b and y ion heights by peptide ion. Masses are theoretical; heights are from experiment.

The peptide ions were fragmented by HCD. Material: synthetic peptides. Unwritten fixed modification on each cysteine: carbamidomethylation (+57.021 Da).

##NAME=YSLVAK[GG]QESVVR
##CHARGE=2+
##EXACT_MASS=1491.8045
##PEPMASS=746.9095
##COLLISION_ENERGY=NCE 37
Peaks
moz=175.119, relInt=180, assignment=y1
moz=251.103, relInt=210, assignment=b2
moz=274.187, relInt=50, assignment=y2
moz=364.187, relInt=70, assignment=b3
moz=460.288, relInt=120, assignment=y4
moz=589.330, relInt=130, assignment=y5
moz=717.389, relInt=400, assignment=y6
moz=959.527, relInt=470, assignment=y7
moz=1030.564, relInt=999, assignment=y8
moz=1129.632, relInt=360, assignment=y9
moz=1242.716, relInt=130, assignment=y10
END

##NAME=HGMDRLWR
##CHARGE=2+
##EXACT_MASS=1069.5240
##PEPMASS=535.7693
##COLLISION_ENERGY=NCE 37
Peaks
moz=175.119, relInt=999, assignment=y1
moz=195.088, relInt=565, assignment=b2
moz=299.132, relInt=50, assignment=b5^2
moz=315.695, relInt=242, assignment=y4^2
moz=326.128, relInt=111, assignment=b3
moz=355.674, relInt=30, assignment=b6^2
moz=361.198, relInt=131, assignment=y2
moz=373.209, relInt=30, assignment=y5^2
moz=438.729, relInt=81, assignment=y6^2
moz=441.155, relInt=353, assignment=b4
moz=448.713, relInt=40, assignment=b7^2
moz=467.240, relInt=212, assignment=y7^2
moz=474.282, relInt=313, assignment=y3
moz=597.256, relInt=121, assignment=b5
moz=630.383, relInt=222, assignment=y4
moz=710.340, relInt=81, assignment=b6
moz=745.410, relInt=20, assignment=y5
moz=896.420, relInt=131, assignment=b7
moz=933.472, relInt=91, assignment=y7
END

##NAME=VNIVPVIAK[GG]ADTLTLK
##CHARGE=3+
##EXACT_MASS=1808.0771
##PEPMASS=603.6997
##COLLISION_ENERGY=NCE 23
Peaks
moz=147.113, relInt=10, assignment=y1
moz=214.119, relInt=270, assignment=b2
moz=327.203, relInt=160, assignment=b3
moz=361.245, relInt=10, assignment=y3
moz=426.271, relInt=90, assignment=b4
moz=502.293, relInt=30, assignment=y8^2
moz=537.811, relInt=50, assignment=y9^2
moz=594.353, relInt=40, assignment=y10^2
moz=622.392, relInt=10, assignment=b6
moz=690.403, relInt=30, assignment=y6
moz=692.414, relInt=999, assignment=y12^2
moz=735.476, relInt=20, assignment=b7
moz=741.948, relInt=390, assignment=y13^2
moz=761.440, relInt=60, assignment=y7
moz=798.490, relInt=400, assignment=y14^2
moz=855.512, relInt=190, assignment=y15^2
moz=1003.578, relInt=20, assignment=y8
moz=1074.615, relInt=20, assignment=y9
moz=1187.699, relInt=20, assignment=y10
moz=1383.821, relInt=20, assignment=y12
END

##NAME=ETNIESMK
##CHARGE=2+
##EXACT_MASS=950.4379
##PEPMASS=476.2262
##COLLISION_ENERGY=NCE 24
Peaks
moz=147.113, relInt=150, assignment=y1
moz=231.098, relInt=70, assignment=b2
moz=278.153, relInt=80, assignment=y2
moz=304.160, relInt=120, assignment=y5^2
moz=345.140, relInt=20, assignment=b3
moz=361.181, relInt=50, assignment=y6^2
moz=365.185, relInt=400, assignment=y3
moz=458.225, relInt=50, assignment=b4
moz=494.228, relInt=999, assignment=y4
moz=607.312, relInt=230, assignment=y5
moz=721.355, relInt=390, assignment=y6
moz=822.403, relInt=50, assignment=y7
END

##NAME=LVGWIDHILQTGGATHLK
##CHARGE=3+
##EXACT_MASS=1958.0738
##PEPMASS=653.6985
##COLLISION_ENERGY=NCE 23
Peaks
moz=147.113, relInt=20, assignment=y1
moz=213.160, relInt=220, assignment=b2
moz=270.181, relInt=30, assignment=b3
moz=342.195, relInt=20, assignment=y7^2
moz=392.719, relInt=50, assignment=y8^2
moz=456.261, relInt=30, assignment=b4
moz=456.749, relInt=30, assignment=y9^2
moz=467.761, relInt=20, assignment=b8^2
moz=513.291, relInt=20, assignment=y10^2
moz=524.303, relInt=20, assignment=b9^2
moz=569.341, relInt=20, assignment=y5
moz=588.332, relInt=60, assignment=b10^2
moz=626.362, relInt=60, assignment=y6
moz=638.362, relInt=30, assignment=y12^2
moz=638.856, relInt=50, assignment=b11^2
moz=667.367, relInt=20, assignment=b12^2
moz=683.383, relInt=110, assignment=y7
moz=684.372, relInt=40, assignment=b6
moz=695.875, relInt=60, assignment=y13^2
moz=752.418, relInt=140, assignment=y14^2
moz=784.431, relInt=120, assignment=y8
moz=845.457, relInt=60, assignment=y15^2
moz=873.968, relInt=999, assignment=y16^2
moz=912.490, relInt=40, assignment=y9
moz=923.502, relInt=70, assignment=y17^2
moz=934.515, relInt=30, assignment=b8
moz=1047.599, relInt=30, assignment=b9
END

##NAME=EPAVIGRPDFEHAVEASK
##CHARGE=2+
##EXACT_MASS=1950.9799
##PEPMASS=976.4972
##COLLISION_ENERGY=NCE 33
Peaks
moz=147.113, relInt=110, assignment=y1
moz=234.145, relInt=390, assignment=y2
moz=305.182, relInt=310, assignment=y3
moz=397.208, relInt=80, assignment=b4
moz=434.225, relInt=629, assignment=y4
moz=533.293, relInt=500, assignment=y5
moz=604.330, relInt=400, assignment=y6
moz=674.836, relInt=609, assignment=b12^2
moz=710.354, relInt=919, assignment=b13^2
moz=723.415, relInt=240, assignment=b7
moz=741.389, relInt=120, assignment=y7
moz=759.889, relInt=629, assignment=b14^2
moz=824.410, relInt=999, assignment=b15^2
moz=859.928, relInt=410, assignment=b16^2
moz=903.444, relInt=250, assignment=b17^2
moz=911.976, relInt=819, assignment=y17^2
moz=935.495, relInt=579, assignment=b9
moz=1017.500, relInt=250, assignment=y9
moz=1082.563, relInt=100, assignment=b10
moz=1211.605, relInt=669, assignment=b11
moz=1229.580, relInt=100, assignment=y11
moz=1348.664, relInt=120, assignment=b12
moz=1419.702, relInt=120, assignment=b13
moz=1518.770, relInt=260, assignment=b14
END

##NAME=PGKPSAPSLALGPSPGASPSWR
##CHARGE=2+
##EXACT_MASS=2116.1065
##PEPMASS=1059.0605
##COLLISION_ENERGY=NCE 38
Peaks
moz=155.081, relInt=110, assignment=b2
moz=175.119, relInt=200, assignment=y1
moz=283.176, relInt=789, assignment=b3
moz=361.198, relInt=40, assignment=y2
moz=380.229, relInt=80, assignment=b4
moz=510.298, relInt=50, assignment=b11^2
moz=538.298, relInt=220, assignment=b6
moz=545.283, relInt=240, assignment=y4
moz=632.315, relInt=130, assignment=y5
moz=703.352, relInt=50, assignment=y6
moz=857.426, relInt=390, assignment=y8
moz=906.504, relInt=40, assignment=b10
moz=944.458, relInt=40, assignment=y9
moz=1041.511, relInt=509, assignment=y10
moz=1098.533, relInt=999, assignment=y11
moz=1211.617, relInt=480, assignment=y12
moz=1282.654, relInt=420, assignment=y13
moz=1395.738, relInt=140, assignment=y14
moz=1482.770, relInt=130, assignment=y15
moz=1579.823, relInt=949, assignment=y16
moz=1650.860, relInt=90, assignment=y17
moz=1737.892, relInt=120, assignment=y18
moz=1834.945, relInt=280, assignment=y19
END

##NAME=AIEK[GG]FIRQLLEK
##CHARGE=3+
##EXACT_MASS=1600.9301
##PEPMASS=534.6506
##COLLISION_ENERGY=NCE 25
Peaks
moz=147.113, relInt=10, assignment=y1
moz=185.128, relInt=110, assignment=b2
moz=314.171, relInt=10, assignment=b3
moz=393.745, relInt=20, assignment=y6^2
moz=450.287, relInt=20, assignment=y7^2
moz=523.821, relInt=40, assignment=y8^2
moz=607.356, relInt=10, assignment=b9^2
moz=644.890, relInt=130, assignment=y9^2
moz=709.412, relInt=999, assignment=y10^2
moz=765.954, relInt=60, assignment=y11^2
END

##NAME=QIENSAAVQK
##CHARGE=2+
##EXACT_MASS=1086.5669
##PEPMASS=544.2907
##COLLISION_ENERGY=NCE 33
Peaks
moz=147.113, relInt=999, assignment=y1
moz=242.150, relInt=585, assignment=b2
moz=275.171, relInt=471, assignment=y2
moz=374.240, relInt=385, assignment=y3
moz=445.277, relInt=557, assignment=y4
moz=516.314, relInt=328, assignment=y5
moz=572.267, relInt=143, assignment=b5
moz=603.346, relInt=485, assignment=y6
moz=717.389, relInt=599, assignment=y7
moz=846.432, relInt=999, assignment=y8
moz=959.516, relInt=114, assignment=y9
END

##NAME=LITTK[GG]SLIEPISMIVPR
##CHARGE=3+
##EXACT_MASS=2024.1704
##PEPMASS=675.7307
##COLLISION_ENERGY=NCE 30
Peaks
moz=175.119, relInt=30, assignment=y1
moz=186.124, relInt=20, assignment=y3^2
moz=227.175, relInt=330, assignment=b2
moz=272.172, relInt=180, assignment=y2
moz=328.223, relInt=50, assignment=b3
moz=371.240, relInt=170, assignment=y3
moz=456.770, relInt=420, assignment=y8^2
moz=484.324, relInt=300, assignment=y4
moz=557.329, relInt=40, assignment=b9^2
moz=605.856, relInt=30, assignment=b10^2
moz=615.365, relInt=200, assignment=y5
moz=671.409, relInt=20, assignment=b5
moz=702.397, relInt=999, assignment=y6
moz=758.441, relInt=140, assignment=b6
moz=798.961, relInt=30, assignment=y13^2
moz=815.481, relInt=190, assignment=y7
moz=849.485, relInt=40, assignment=y14^2
moz=871.525, relInt=140, assignment=b7
moz=900.008, relInt=130, assignment=y15^2
moz=912.534, relInt=889, assignment=y8
moz=984.609, relInt=110, assignment=b8
moz=1041.576, relInt=270, assignment=y9
moz=1113.651, relInt=170, assignment=b9
moz=1154.660, relInt=90, assignment=y10
moz=1354.776, relInt=60, assignment=y12
END

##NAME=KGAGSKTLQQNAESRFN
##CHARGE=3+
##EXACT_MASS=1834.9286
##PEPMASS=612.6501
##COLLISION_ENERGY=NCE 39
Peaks
moz=133.061, relInt=281, assignment=y1
moz=186.124, relInt=125, assignment=b2
moz=257.161, relInt=125, assignment=b3
moz=280.129, relInt=187, assignment=y2
moz=314.182, relInt=62, assignment=b4
moz=372.224, relInt=62, assignment=b8^2
moz=401.214, relInt=437, assignment=b5
moz=419.196, relInt=125, assignment=y7^2
moz=500.283, relInt=62, assignment=b10^2
moz=523.262, relInt=905, assignment=y4
moz=529.309, relInt=250, assignment=b6
moz=630.357, relInt=94, assignment=b7
moz=652.305, relInt=780, assignment=y5
moz=723.342, relInt=937, assignment=y6
moz=743.441, relInt=187, assignment=b8
moz=790.395, relInt=62, assignment=y14^2
moz=837.385, relInt=999, assignment=y7
moz=852.445, relInt=62, assignment=b16^2
moz=854.424, relInt=343, assignment=y16^2
moz=965.444, relInt=593, assignment=y8
moz=1093.502, relInt=312, assignment=y9
moz=1206.586, relInt=156, assignment=y10
moz=1307.634, relInt=156, assignment=y11
END

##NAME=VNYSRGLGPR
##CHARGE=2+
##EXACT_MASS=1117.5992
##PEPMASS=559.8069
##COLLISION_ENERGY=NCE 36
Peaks
moz=175.119, relInt=999, assignment=y1
moz=214.119, relInt=619, assignment=b2
moz=272.172, relInt=100, assignment=y2
moz=329.193, relInt=210, assignment=y3
moz=371.720, relInt=80, assignment=y7^2
moz=377.182, relInt=60, assignment=b3
moz=442.277, relInt=60, assignment=y4
moz=453.251, relInt=190, assignment=y8^2
moz=499.299, relInt=529, assignment=y5
moz=510.273, relInt=180, assignment=y9^2
moz=620.315, relInt=150, assignment=b5
moz=790.421, relInt=150, assignment=b7
moz=847.442, relInt=280, assignment=b8
moz=944.495, relInt=130, assignment=b9
END

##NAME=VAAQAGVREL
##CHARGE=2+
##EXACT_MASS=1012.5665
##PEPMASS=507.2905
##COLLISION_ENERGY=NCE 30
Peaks
moz=132.102, relInt=150, assignment=y1
moz=171.113, relInt=639, assignment=b2
moz=242.150, relInt=220, assignment=b3
moz=370.208, relInt=130, assignment=b4
moz=386.719, relInt=80, assignment=y7^2
moz=417.246, relInt=120, assignment=y3
moz=422.238, relInt=70, assignment=y8^2
moz=498.267, relInt=80, assignment=b6
moz=516.314, relInt=70, assignment=y4
moz=573.336, relInt=609, assignment=y5
moz=644.373, relInt=999, assignment=y6
moz=772.431, relInt=360, assignment=y7
moz=843.468, relInt=639, assignment=y8
moz=914.505, relInt=240, assignment=y9
END